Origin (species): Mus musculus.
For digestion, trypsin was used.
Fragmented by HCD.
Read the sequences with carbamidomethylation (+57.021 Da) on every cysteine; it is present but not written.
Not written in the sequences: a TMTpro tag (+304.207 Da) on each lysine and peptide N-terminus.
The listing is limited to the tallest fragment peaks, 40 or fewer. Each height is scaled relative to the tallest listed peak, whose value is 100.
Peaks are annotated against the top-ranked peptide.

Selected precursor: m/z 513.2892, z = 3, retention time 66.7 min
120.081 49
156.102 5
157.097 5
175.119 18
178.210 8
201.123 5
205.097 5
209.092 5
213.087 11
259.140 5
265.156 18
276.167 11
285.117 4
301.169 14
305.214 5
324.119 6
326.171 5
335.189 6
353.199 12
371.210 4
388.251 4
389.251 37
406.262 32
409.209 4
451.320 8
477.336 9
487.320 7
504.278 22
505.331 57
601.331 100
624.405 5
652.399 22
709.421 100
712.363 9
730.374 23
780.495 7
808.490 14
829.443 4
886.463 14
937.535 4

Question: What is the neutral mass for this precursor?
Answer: It comes to 1536.846 Da, via (m/z − 1.00728) × 3.

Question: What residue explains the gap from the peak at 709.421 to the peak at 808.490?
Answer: The gap amounts to 99.069; the matching residue is valine (V) at residue mass 99.068.

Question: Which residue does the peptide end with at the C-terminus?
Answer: R (arginine).

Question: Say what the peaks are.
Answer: 175.12 y1, 276.17 y2, 389.25 y3, 504.28 y4, 601.33 y5, 301.17 y5++, 730.37 y6, 829.44 y7, 886.46 y8, 406.26 b1, 505.33 b2, 652.40 b3, 709.42 b4, 808.49 b5, 937.54 b6, 259.14 y2-NH3, 712.36 y6-H2O, 487.32 b2-H2O, 477.34 a2, 624.41 a3, 780.50 a5, 157.10 int. GV, 205.10 int. FG, 213.09 int. PD, 326.17 int. VEP, 120.08 imm. F, 305.21 tag ion

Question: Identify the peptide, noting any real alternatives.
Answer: TVFGVEPDLTR (confidence 99%)

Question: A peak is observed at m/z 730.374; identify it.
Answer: The m/z 730.374 peak is y6, meaning the last 6 residues (EPDLTR), charge 1+.

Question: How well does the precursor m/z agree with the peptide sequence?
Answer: The computed m/z is 513.2897; the error is therefore -1.0 ppm.